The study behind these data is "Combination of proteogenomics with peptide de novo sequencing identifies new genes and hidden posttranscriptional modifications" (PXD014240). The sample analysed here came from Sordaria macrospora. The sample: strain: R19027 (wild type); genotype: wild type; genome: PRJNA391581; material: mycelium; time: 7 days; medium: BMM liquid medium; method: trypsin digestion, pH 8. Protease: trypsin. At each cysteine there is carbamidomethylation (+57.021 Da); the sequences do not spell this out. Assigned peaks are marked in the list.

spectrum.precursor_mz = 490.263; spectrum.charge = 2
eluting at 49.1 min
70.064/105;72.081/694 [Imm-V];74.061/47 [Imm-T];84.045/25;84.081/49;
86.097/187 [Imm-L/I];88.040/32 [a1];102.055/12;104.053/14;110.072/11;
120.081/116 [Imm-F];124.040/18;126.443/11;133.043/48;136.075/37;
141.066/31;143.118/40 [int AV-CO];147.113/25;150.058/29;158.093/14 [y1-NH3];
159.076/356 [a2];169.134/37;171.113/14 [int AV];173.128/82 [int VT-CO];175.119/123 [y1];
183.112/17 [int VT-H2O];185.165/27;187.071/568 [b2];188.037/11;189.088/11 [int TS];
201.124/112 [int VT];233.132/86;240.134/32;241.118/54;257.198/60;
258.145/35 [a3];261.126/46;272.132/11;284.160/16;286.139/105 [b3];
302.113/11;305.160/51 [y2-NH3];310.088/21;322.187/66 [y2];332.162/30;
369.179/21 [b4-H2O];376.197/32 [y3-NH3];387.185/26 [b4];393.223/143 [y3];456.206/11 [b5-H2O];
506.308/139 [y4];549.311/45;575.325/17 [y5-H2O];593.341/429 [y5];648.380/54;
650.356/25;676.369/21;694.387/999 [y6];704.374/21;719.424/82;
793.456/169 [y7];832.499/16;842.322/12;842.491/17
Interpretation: DAVTSLAFR [confident]
PTMs: none
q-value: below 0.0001
Taxon: Sordaria macrospora
Order not shown by the fragments: D1-A2